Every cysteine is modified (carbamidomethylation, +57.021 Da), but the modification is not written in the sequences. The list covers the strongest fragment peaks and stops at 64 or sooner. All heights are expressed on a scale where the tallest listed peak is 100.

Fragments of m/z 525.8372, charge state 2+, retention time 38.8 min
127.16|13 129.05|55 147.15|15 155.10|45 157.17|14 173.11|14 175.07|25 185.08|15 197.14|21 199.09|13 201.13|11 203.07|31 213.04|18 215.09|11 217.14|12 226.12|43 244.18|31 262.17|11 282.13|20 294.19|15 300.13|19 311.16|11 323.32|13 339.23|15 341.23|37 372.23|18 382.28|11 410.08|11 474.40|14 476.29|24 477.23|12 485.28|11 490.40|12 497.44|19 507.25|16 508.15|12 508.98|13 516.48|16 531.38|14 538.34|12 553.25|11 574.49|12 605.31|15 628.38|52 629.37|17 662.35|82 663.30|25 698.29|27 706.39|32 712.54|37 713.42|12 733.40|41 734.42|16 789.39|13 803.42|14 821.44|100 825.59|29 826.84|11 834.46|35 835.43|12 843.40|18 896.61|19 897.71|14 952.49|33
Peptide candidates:
* GPALNLLKPK - 0.99
PTMs: none
Error: +0.1 ppm
Neutral mass: 1049.660 Da
Residues the ladder does not order: N5-L6
Fragment assignments: a2 127.16 | y1-H2O 129.05 | y1 147.15 | b2 155.10 | b3 226.12 | y2 244.18 | a4 311.16 | b4 339.23 | y3 372.23 | y4 485.28 | y9²⁺ 497.44 | y6 712.54 | y6 isotope 713.42 | y7 825.59 | y8 896.61 | y8 isotope 897.71

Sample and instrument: Sample from Arabidopsis thaliana. Sample details: treatment: CLE45 peptide; material: roots; dose: 20 nM; time: 3 h treatment; extract: anti-GFP immunoprecipitate, gel lane 15-250 kDa. Digestion enzyme: trypsin. Tandem mass spectra were obtained on Orbitrap Fusion. The fragment scans are low resolution (about ±0.5 m/z).